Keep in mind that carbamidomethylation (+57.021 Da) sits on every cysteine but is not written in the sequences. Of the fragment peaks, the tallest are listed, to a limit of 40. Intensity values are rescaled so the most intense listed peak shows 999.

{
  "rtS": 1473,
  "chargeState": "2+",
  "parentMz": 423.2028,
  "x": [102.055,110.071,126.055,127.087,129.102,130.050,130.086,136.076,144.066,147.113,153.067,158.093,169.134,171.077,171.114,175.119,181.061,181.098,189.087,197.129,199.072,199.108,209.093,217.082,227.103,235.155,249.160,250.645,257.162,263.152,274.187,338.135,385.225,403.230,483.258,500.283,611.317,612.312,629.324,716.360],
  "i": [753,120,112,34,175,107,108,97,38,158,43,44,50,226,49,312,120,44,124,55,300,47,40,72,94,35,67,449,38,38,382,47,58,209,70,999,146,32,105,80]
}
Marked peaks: 175.119 = y1+ +R, 274.187 = y2+ +V, 403.230 = y3+ +E, 500.283 = y4+ +P, 250.645 = y4++, 629.324 = y5+ +E, 716.360 = y6+ +S, 217.082 = b2+ +ES, 158.093 = y1-NH3+, 257.162 = y2-NH3+, 483.258 = y4-NH3+, 611.317 = y5-H2O+, 199.072 = b2-H2O+, 102.055 = a1+, 189.087 = a2+, 199.108 = internal EP-CO, 209.093 = internal EP-H2O, 227.103 = internal EP
ID: ESEPEVR
Conf.: 99%
Molecular formula: C34H56N10O15
Theoretical neutral mass: 844.3927 Da
Mass error: -1.9 ppm
Measured neutral mass: 844.391 Da
Stretches of unproven order: none

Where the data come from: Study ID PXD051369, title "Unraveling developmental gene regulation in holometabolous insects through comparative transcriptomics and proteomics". Sample from Bombyx mori. The sample: material: whole animal; time: egg, freshly laid (white); stage: egg. Digestion of the proteins employed trypsin. Acquired on Orbitrap Exploris 480 with HCD.